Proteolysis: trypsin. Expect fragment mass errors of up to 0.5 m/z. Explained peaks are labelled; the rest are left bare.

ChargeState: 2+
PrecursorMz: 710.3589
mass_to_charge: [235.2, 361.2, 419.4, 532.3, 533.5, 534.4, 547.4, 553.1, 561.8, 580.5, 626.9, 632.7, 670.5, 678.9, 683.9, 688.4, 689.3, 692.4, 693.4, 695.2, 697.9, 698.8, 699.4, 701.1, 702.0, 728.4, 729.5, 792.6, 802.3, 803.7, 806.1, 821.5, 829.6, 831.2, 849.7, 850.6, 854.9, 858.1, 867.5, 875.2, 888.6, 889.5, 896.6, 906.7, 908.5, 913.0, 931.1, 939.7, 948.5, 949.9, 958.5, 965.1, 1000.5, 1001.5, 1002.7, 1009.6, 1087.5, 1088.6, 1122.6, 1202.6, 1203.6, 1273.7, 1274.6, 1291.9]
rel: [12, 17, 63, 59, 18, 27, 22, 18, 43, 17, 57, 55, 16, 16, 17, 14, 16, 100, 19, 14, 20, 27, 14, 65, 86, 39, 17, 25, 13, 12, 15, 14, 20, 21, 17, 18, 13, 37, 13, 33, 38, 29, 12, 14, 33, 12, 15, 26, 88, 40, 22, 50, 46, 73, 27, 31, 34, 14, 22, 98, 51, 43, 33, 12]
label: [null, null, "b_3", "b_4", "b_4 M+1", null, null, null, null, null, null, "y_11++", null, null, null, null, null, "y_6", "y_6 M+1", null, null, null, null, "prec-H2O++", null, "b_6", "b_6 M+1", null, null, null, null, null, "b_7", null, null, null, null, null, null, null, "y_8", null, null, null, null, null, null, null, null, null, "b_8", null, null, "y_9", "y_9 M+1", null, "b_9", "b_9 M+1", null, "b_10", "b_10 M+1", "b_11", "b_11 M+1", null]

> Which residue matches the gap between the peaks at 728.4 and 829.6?
The match is threonine (T): gap 101.2, residue mass 101.0.

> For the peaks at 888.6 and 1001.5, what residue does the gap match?
Subtraction gives 112.9, which matches the residue mass of leucine or isoleucine (L/I) (113.1).

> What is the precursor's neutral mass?
(m/z − 1.00728) × 2 = 1418.703 Da.

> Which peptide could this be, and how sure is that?
- RFDIPVTEEDAK: near certain

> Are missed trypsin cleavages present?
1, after R1.

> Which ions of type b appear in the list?
b3, b4, b6, b7, b8, b9, b10 and b11.